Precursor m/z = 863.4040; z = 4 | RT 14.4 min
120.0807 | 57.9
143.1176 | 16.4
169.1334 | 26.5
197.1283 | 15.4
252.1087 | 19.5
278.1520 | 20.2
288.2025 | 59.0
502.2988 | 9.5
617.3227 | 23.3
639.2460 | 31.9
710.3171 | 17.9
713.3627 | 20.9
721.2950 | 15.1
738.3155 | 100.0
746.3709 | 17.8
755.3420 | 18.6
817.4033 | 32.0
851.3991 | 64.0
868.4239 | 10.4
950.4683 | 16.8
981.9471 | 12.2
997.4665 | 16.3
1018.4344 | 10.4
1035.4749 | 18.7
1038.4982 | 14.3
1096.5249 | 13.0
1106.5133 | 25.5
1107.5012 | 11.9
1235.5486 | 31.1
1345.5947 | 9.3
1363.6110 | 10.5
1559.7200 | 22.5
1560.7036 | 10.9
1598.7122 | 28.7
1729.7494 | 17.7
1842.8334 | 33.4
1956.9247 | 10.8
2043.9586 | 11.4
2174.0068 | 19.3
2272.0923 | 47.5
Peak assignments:
m/z 120.0807: imm(F)
m/z 252.1087: b2
m/z 278.1520: y2
m/z 639.2460: b7
m/z 710.3171: a8
m/z 721.2950: b8-17
m/z 738.3155: b8
m/z 755.3420: y6
m/z 851.3991: b9
m/z 868.4239: y7
m/z 950.4683: b10
m/z 997.4665: y8
m/z 1096.5249: y9
m/z 1598.7122: y13
m/z 1729.7494: y14
m/z 1842.8334: y15
Match: NHSEGGGVIVNNTESILMSYDHVELTFNDMK
Probability correct: 0.90
Modifications: none
Elemental formula: C147H228N40O52S2
Precursor error: +0.0 ppm
Explained intensity: 50%
Cleavages seen: 13 of 30
Precursor neutral mass: 3449.587 Da
Order not fixed by the main ion series: N1-H2, S3-G7, N11-I16, S19-H22, T26-D29, M30-K31

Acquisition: Peptides were generated by digestion with trypsin. The data come from Orbitrap Fusion Lumos.